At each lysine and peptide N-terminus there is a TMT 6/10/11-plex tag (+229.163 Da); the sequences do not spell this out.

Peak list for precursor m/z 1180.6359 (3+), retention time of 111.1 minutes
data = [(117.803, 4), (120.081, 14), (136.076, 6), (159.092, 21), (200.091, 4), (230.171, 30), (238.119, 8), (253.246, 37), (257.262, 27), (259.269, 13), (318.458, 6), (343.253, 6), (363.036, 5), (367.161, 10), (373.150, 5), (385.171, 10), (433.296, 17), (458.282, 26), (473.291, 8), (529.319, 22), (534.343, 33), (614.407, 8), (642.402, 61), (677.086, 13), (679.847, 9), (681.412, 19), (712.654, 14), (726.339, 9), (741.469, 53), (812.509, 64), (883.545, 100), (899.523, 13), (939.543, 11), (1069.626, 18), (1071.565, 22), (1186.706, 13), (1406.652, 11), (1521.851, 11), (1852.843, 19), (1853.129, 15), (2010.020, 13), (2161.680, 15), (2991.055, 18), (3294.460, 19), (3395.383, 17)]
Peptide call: IDALVAAWLPGTEGQGVADVLYGDFAFTGK [90%]
Elemental formula: C159[13C]8H253N35[15N]2O47 | Theoretical neutral mass: 3538.8754 Da | Error: +3.0 ppm | Share of listed intensity explained: 62% | Source protein: beta-glucosidase (KIW84_053220, A0A9D5AD22) | Species: Pisum sativum | Precursor neutral mass: 3538.886 Da
Fragment matches: 120.081 is imm. F | 136.076 is imm. Y | 159.092 is imm. W | 230.171 is intact tag | 343.253 is b1 | 385.171 is internal PGTE | 433.296 is y2 | 458.282 is b2 | 529.319 is b3 | 534.343 is y3 | 614.407 is a4 | 642.402 is b4 | 681.412 is y4 | 741.469 is b5 | 812.509 is b6 | 883.545 is b7 | 899.523 is y6 | 1069.626 is b8 | 1071.565 is y8

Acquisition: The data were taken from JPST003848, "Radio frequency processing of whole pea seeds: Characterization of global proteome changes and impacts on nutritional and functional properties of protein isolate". Sample species: Lathyrus oleraceus subsp. oleraceus. Recorded for this sample: material: seed protein isolate. The digestion used trypsin. The experiment used Q Exactive as its mass spectrometer.